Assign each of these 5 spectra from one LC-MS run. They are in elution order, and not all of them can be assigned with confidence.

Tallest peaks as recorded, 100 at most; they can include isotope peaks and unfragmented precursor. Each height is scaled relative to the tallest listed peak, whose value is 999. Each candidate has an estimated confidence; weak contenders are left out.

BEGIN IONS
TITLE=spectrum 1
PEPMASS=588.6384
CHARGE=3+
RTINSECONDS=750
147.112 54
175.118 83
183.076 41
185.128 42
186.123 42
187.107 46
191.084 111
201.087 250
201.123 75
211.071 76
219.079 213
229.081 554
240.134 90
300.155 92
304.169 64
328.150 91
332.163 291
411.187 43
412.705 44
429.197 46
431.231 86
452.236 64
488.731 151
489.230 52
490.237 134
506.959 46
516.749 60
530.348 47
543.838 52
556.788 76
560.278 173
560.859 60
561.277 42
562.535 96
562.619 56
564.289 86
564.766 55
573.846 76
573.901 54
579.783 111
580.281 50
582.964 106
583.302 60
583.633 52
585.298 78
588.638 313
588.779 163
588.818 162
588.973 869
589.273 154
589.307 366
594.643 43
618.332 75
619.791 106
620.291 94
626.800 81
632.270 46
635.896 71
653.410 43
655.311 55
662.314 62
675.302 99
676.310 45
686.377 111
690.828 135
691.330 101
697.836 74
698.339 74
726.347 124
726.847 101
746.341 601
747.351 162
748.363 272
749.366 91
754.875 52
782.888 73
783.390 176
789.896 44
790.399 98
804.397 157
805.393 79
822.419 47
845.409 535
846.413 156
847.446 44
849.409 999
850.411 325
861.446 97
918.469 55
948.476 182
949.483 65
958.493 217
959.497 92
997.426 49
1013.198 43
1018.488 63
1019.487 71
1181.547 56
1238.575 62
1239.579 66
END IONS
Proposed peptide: KALAAAGYDVE[+57.0215]KNNSR - favoured or KALAAAGYDVEK[+57.0215]NNSR - outside chance
The doubt is over which residue is modified.
Annotation (best match): 175.118 -> y1+; 490.237 -> y4+; 618.332 -> y5+; 804.397 -> y6+; 452.236 -> y7++; 1018.488 -> y8+; 1181.547 -> y9+; 1238.575 -> y10+; 619.791 -> y10++; 655.311 -> y11++; 690.828 -> y12++; 726.347 -> y13++; 782.888 -> y14++; 861.446 -> b9+; 431.231 -> b9++; 582.964 -> precursor-NH3+++; 588.638 -> precursor+++; 583.302 -> precursor-NH3+++ 13C; 583.633 -> precursor-NH3+++ 13C2; 620.291 -> y10++ 13C; 691.330 -> y12++ 13C; 726.847 -> y13++ 13C; 805.393 -> y6+ 13C; 1019.487 -> y8+ 13C; 1239.579 -> y10+ 13C

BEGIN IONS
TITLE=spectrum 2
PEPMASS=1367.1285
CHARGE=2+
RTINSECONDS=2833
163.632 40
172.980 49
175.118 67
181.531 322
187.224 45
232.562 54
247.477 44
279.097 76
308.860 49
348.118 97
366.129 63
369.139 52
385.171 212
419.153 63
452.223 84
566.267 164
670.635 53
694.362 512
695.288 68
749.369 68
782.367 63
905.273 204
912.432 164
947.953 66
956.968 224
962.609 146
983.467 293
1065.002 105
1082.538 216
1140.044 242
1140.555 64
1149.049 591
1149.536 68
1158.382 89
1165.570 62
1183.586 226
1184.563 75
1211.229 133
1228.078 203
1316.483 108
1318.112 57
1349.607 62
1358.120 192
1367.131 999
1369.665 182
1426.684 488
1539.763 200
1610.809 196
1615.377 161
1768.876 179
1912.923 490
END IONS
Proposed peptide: YDSAPATDGSGTALGWTVAW[+31.9898]KNNYR - probable
Annotation: 175.118 -> y1+; 452.223 -> y3+; 566.267 -> y4+; 694.362 -> y5+; 912.432 -> y6+; 983.467 -> y7+; 1082.538 -> y8+; 1183.586 -> y9+; 1369.665 -> y10+; 1426.684 -> y11+; 1539.763 -> y12+; 1610.809 -> y13+; 1768.876 -> y15+; 1912.923 -> y17+; 956.968 -> y17++; 1065.002 -> y19++; 1149.049 -> y21++; 1184.563 -> y22++; 1228.078 -> y23++; 279.097 -> b2+; 366.129 -> b3+; 1165.570 -> y9-H2O+; 947.953 -> y17-H2O++; 1140.044 -> y21-H2O++; 348.118 -> b3-H2O+; 419.153 -> b4-H2O+; 1358.120 -> precursor-H2O++; 1367.131 -> precursor++; 385.171 -> internal-PATD; 1140.555 -> y21-H2O++ 13C

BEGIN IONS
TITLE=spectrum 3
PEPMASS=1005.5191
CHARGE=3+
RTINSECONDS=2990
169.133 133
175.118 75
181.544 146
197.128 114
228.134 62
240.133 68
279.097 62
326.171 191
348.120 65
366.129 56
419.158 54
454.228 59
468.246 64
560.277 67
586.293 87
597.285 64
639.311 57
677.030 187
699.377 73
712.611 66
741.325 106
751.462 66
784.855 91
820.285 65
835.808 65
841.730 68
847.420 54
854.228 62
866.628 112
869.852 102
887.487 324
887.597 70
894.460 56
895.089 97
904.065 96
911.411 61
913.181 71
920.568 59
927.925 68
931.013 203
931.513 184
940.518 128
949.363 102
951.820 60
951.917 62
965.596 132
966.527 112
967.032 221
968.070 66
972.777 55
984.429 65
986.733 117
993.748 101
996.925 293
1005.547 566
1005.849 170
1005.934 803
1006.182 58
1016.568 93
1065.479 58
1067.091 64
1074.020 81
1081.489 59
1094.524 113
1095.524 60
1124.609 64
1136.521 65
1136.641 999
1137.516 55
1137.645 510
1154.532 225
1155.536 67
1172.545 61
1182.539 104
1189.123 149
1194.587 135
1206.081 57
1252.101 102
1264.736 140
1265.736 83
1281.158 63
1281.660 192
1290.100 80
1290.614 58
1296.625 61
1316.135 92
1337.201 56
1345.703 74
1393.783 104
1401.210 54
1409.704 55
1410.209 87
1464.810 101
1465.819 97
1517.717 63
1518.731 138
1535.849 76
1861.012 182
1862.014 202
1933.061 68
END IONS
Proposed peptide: PVEQGQEDTVAPEVAAEKPVGALLGPGAER - secure
Annotation: 175.118 -> y1+; 586.293 -> y6+; 699.377 -> y7+; 940.518 -> y10+; 1136.641 -> y12+; 1264.736 -> y13+; 1393.783 -> y14+; 1464.810 -> y15+; 1535.849 -> y16+; 1861.012 -> y19+; 931.013 -> y19++; 966.527 -> y20++; 1281.158 -> y26++; 1409.704 -> y28++; 197.128 -> b2+; 326.171 -> b3+; 454.228 -> b4+; 639.311 -> b6+; 984.429 -> b9+; 1154.532 -> b11+; 1401.210 -> y28-NH3++; 1065.479 -> b10-H2O+; 1136.521 -> b11-H2O+; 169.133 -> a2+; 228.134 -> internal-VGA; 468.246 -> internal-PEVAA; 597.285 -> internal-PEVAAE; 931.513 -> y19++ 13C; 967.032 -> y20++ 13C; 1137.516 -> b11-H2O+ 13C; 1137.645 -> y12+ 13C; 1155.536 -> b11+ 13C; 1265.736 -> y13+ 13C; 1410.209 -> y28++ 13C; 1465.819 -> y15+ 13C; 1862.014 -> y19+ 13C

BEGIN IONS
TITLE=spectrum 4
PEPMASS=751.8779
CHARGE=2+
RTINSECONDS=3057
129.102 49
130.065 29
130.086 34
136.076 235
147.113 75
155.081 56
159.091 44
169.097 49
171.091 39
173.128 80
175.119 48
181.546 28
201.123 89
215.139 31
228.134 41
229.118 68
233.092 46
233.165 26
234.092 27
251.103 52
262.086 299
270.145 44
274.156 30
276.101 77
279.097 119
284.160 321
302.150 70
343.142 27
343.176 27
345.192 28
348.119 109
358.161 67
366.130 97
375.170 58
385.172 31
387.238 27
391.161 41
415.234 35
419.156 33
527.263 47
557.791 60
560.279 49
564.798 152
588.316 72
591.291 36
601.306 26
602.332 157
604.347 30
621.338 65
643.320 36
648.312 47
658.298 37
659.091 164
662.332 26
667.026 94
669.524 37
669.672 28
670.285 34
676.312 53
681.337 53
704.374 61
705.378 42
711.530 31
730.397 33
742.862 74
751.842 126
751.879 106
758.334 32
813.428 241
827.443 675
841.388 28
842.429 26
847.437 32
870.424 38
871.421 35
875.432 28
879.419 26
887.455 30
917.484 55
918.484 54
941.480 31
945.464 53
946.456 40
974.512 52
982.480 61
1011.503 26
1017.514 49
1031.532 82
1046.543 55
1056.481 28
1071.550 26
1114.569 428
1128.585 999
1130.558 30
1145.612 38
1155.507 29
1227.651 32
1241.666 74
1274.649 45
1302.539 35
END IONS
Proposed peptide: TC[+57.0215]LPGFPGAPC[+71.0371]AIK - favoured
Annotation: 147.113 -> y1+; 602.332 -> y5+; 730.397 -> y7+; 827.443 -> y8+; 974.512 -> y9+; 1031.532 -> y10+; 1128.585 -> y11+; 564.798 -> y11++; 1241.666 -> y12+; 621.338 -> y12++; 262.086 -> b2+; 375.170 -> b3+; 676.312 -> b6+; 129.102 -> y1-H2O+; 130.086 -> y1-NH3+; 658.298 -> b6-H2O+; 234.092 -> a2+; 648.312 -> a6+; 751.879 -> precursor++; 302.150 -> internal-PGF; 343.142 -> internal-APC[+71.0371]; 415.234 -> internal-LPGF; 527.263 -> internal-PGFPGA

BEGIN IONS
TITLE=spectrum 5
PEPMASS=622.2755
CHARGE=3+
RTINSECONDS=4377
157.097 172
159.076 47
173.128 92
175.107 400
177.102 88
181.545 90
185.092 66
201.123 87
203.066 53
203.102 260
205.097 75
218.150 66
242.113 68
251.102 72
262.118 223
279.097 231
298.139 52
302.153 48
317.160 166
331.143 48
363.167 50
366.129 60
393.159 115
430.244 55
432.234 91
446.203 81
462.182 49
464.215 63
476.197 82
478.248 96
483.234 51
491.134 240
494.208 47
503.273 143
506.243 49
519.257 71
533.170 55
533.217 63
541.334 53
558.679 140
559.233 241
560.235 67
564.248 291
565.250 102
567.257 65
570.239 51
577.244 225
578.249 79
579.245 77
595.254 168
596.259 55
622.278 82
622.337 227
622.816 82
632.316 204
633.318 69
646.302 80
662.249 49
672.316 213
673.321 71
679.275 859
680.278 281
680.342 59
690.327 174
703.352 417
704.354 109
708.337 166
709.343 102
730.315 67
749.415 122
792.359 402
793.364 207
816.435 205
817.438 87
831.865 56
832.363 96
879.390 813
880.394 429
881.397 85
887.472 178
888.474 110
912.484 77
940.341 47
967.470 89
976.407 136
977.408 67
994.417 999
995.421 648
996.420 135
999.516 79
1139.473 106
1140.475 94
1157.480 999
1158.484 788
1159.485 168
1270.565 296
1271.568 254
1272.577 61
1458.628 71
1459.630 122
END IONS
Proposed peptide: none found

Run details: The biological material was derived from Homo sapiens. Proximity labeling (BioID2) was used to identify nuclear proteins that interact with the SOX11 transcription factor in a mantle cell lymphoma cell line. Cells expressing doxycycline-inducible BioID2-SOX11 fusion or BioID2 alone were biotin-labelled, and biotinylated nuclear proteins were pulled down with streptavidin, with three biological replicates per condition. The protease here was trypsin. Fragmentation was carried out by HCD, with Orbitrap Fusion Lumos as the instrument.